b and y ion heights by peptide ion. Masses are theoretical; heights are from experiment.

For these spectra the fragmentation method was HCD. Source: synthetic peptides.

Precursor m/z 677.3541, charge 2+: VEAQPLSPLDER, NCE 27
175.1190 1 y1
229.1183 39 b2
300.1554 15 b3
304.1616 9 y2
419.1885 1 y3
428.2140 17 b4
463.7507 20 y8²⁺
527.7800 2 y9²⁺
629.3253 14 y5
638.3508 2 b6
716.3574 11 y6
725.3828 2 b7
829.4414 4 y7
926.4942 100 y8
1054.5527 3 y9
1125.5898 6 y10

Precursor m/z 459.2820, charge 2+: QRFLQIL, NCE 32
132.1019 20 y1
245.1860 13 y2
273.1634 3 b4²⁺
285.1670 4 b2
337.1927 10 b5²⁺
432.2354 7 b3
545.3195 38 b4
673.3780 100 b5
786.4621 12 b6

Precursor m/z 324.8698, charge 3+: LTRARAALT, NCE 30
120.0655 64 y1
215.1390 4 b2
299.6928 37 b5²⁺
304.1867 1 y3
335.2114 39 b6²⁺
370.7299 100 b7²⁺
379.7352 10 y7²⁺
427.2720 15 b8²⁺
430.2591 13 y8²⁺
669.4155 2 b6
740.4526 10 b7

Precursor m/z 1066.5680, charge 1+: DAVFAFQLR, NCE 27
175.1190 24 y1
286.1397 8 b3
288.2030 3 y2
416.2616 2 y3
433.2082 7 b4
504.2453 19 b5
563.3300 3 y4
634.3671 3 y5
651.3137 12 b6
779.3723 8 b7
781.4355 2 y6
880.5040 2 y7
892.4564 6 b8
951.5411 100 y8

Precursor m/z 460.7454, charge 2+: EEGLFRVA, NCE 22
189.1234 6 y2
259.0925 13 b2
303.1921 3 y5²⁺
316.1139 3 b3
331.7029 7 y6²⁺
345.2245 27 y3
416.2216 1 b7²⁺
429.1980 2 b4
492.2929 100 y4
605.3770 5 y5
662.3984 48 y6
732.3675 2 b6
791.4410 2 y7

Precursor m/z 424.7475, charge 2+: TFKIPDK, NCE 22
147.1128 22 y1
249.1234 33 b2
262.1397 4 y2
300.6894 12 y5²⁺
351.6947 1 b6²⁺
359.1925 43 y3
374.2236 23 y6²⁺
377.2183 9 b3
472.2766 33 y4
490.3024 29 b4
600.3715 100 y5
702.3821 18 b6
747.4399 12 y6

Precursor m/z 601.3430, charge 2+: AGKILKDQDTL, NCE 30
129.0659 9 b2
132.1019 32 y1
233.1496 44 y2
257.1608 47 b3
370.2449 92 b4
483.3289 55 b5
485.2718 54 b9²⁺
535.7957 45 b10²⁺
537.3137 22 y9²⁺
565.8244 16 y10²⁺
719.3570 52 y6
832.4411 100 y7
854.5094 13 b8
945.5251 62 y8
969.5364 34 b9

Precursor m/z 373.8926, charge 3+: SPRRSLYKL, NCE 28
132.1019 24 y1
249.1508 3 b4²⁺
260.1969 2 y2
292.6668 4 b5²⁺
349.2088 13 b6²⁺
423.2602 2 y3
430.7405 38 b7²⁺
494.7880 100 b8²⁺
697.4104 1 b6

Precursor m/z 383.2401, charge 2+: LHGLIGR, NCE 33
175.1190 25 y1
232.1404 4 y2
251.1503 28 b2
308.1717 7 b3
326.6981 48 y6²⁺
345.2245 8 y3
421.2558 2 b4
458.3085 11 y4
515.3300 100 y5
652.3889 7 y6